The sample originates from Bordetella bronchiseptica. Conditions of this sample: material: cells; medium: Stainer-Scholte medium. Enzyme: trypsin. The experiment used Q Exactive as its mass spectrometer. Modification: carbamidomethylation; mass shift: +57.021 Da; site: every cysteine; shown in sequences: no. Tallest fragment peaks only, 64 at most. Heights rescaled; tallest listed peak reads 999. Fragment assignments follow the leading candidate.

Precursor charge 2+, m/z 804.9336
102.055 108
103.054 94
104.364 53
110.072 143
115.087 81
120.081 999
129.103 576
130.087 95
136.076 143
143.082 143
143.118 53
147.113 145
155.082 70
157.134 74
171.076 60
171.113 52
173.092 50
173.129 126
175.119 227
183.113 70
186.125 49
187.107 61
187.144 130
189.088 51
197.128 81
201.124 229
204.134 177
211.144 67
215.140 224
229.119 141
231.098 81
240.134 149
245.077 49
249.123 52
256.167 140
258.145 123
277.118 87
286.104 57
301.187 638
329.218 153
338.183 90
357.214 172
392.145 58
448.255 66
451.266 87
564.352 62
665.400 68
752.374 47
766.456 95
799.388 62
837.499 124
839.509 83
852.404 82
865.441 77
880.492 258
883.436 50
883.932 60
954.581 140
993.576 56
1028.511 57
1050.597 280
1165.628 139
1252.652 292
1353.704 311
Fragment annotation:
175.119,y1
338.183,y2
451.266,y3
564.352,y4
665.400,y5
880.492,y7
993.576,y8
1050.597,y9
1165.628,y10
1252.652,y11
1353.704,y12
143.082,b2
256.167,b3
357.214,b4
115.087,a2
329.218,a4
136.076,immonium Y
Assignment: AAITSDGLNTTLLYR
ID confidence: confident, 99%
Mods: none | Calculated mass: 1607.8519 Da | Error: +0.5 ppm | Cleavages seen: 12 of 14 | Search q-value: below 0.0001 | Species: Bordetella bronchiseptica